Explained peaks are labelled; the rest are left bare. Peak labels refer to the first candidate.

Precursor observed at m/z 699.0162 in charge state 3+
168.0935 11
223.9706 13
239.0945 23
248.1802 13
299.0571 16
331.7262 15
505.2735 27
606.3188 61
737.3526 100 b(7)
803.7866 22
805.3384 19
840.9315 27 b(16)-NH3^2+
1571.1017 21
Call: QLGHSVDKVEFIVMGGTFM (low, 45%)

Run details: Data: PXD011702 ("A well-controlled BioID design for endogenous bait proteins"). In terms of species, the sample is from Homo sapiens. Digest: trypsin. Data were collected on Q Exactive. Note that fragments of known charge are reported as if singly charged.